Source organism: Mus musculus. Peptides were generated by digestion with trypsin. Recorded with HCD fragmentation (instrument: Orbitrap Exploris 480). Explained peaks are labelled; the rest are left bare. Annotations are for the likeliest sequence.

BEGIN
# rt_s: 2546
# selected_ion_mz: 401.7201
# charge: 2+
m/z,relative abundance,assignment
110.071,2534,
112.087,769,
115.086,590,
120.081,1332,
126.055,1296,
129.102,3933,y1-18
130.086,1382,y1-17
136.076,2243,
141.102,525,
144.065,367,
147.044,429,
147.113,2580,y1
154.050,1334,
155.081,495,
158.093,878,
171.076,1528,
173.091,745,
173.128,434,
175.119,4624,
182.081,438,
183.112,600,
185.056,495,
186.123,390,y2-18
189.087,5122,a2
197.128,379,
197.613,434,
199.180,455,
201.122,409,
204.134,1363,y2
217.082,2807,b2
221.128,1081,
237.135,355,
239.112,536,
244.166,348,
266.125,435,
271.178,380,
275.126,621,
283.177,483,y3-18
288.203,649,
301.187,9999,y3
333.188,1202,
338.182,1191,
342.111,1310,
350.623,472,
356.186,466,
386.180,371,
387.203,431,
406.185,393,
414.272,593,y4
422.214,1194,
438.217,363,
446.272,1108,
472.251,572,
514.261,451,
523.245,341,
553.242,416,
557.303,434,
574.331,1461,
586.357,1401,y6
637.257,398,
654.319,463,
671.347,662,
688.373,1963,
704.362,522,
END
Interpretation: SEATIPGK
Reliability: 0.98
Modifications: none
Precursor error: +3.0 ppm
Backbone bonds with an ion: 5 of 7
Protein match: Leydig cell tumor 10 kDa protein homolog (D8Ertd738e, Q8R1F0)
Species: Mus musculus
Observed mass: 801.426 Da
Order taken from the database: S1-E2, A3-T4